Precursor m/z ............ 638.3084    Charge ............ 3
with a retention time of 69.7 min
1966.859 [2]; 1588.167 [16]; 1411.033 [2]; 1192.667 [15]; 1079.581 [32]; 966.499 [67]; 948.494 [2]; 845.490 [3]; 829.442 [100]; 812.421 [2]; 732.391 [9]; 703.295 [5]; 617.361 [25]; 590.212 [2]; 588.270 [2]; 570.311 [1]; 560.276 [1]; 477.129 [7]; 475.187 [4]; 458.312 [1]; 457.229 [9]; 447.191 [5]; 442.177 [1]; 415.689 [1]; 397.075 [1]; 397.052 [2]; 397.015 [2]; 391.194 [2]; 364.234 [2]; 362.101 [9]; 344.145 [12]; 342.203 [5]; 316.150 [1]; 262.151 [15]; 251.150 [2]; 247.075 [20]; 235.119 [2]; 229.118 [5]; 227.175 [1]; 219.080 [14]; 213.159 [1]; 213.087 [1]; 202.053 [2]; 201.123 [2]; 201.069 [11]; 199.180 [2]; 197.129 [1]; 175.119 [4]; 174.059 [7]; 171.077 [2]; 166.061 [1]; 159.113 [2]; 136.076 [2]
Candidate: MDMDDILIHPDLLESR (very high, 99%)
Modified residues: none | Calculated monoisotopic mass: 1911.9070 Da | Error: -1.9 ppm | Share of listed intensity explained: 82% | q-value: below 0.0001 | Source protein: PCI domain-containing protein (A0A3Q0KVL4) | Taxon: Schistosoma mansoni | Measured neutral mass: 1911.903 Da
Labelled peaks: y1 at 175.119 | y2 at 262.151 | y3 at 391.194 | y5 at 617.361 | y6 at 732.391 | y7 at 829.442 | y8 at 966.499 | y9 at 1079.581 | y10 at 1192.667 | b2 at 247.075 | y7-NH3 at 812.421 | y8-H2O at 948.494 | a2 at 219.080 | int IL-CO at 199.180 | int DI-CO at 201.123 | int PD at 213.087 | int IL at 227.175 | int DI at 229.118 | int HP at 235.119 | int IH at 251.150 | int DIL at 342.203 | int DDI at 344.145 | int DMD at 362.101 | int LIH at 364.234 | int DDIL at 457.229 | int MDDI at 475.187 | int DMDD at 477.129

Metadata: The sample material stems from Schistosoma mansoni. The sample: material: esophageal fragment; time: adult, 45 days after mouse infection. The protease here was trypsin.